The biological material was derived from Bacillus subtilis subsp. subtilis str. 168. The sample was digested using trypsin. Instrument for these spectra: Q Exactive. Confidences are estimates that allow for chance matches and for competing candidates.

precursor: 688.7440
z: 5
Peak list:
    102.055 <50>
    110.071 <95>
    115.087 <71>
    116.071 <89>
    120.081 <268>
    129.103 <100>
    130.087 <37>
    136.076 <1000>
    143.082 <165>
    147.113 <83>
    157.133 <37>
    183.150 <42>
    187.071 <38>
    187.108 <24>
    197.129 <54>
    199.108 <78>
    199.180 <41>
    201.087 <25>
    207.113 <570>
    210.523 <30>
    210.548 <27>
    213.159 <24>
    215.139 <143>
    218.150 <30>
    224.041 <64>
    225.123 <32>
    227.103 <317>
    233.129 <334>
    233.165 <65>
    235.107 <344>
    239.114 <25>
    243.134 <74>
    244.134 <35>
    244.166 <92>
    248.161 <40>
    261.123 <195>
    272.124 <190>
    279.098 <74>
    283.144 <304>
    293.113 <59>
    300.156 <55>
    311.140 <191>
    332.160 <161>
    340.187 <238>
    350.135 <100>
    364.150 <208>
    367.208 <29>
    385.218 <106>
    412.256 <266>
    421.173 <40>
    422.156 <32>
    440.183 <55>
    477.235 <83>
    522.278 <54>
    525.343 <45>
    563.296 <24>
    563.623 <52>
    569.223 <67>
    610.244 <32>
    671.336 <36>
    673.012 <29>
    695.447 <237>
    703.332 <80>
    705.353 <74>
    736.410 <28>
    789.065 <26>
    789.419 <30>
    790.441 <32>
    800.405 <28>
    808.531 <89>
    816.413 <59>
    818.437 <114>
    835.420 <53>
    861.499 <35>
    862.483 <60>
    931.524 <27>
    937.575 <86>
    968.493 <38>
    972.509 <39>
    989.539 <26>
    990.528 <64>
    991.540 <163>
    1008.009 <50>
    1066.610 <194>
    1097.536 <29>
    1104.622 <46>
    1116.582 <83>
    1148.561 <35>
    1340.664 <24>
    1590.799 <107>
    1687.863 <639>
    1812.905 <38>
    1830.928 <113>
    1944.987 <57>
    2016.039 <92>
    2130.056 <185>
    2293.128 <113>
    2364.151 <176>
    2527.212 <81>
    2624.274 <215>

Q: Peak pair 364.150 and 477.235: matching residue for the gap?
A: The residue mass of leucine or isoleucine (L/I) is 113.084, which matches the gap of 113.085.

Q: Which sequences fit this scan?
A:
1) AYELPELPYAYDALE(me)PHIDKETMTIHHTK (90%)

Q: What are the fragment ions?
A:
imm(E)	102.055
imm(H)	110.071
y2-NH3²⁺	116.071
y1-H2O	129.103
y1-NH3	130.087
imm(Y)	136.076
y1	147.113
int. DA	187.071
int. TI-H2O	197.129
int. PE-CO	199.108
a2	207.113
int. TI	215.139
int. EL-H2O	225.123
int. PE	227.103
int. PY-CO	233.129
b2	235.107
int. HT	239.114
int. EL	243.134
y2	248.161
int. PY	261.123
int. YD	279.098
int. YE	293.113
int. DAL	300.156
int. PYA	332.160
int. ELP	340.187
int. AYD	350.135
b3	364.150
y3-H2O	367.208
y3	385.218
int. AYDA	421.173
b4	477.235
y4	522.278
y14³⁺	563.296
int. PELPYA	671.336
b6	703.332
y6	736.410
b7	816.413
y14-H2O²⁺	835.420
y8	968.493
y16²⁺	972.509
y17²⁺	1008.009
y9	1097.536
y11	1340.664
y13	1590.799
y14	1687.863
y15-H2O	1812.905
y15	1830.928
y18	2130.056
y19	2293.128
y20	2364.151
y21	2527.212
y22	2624.274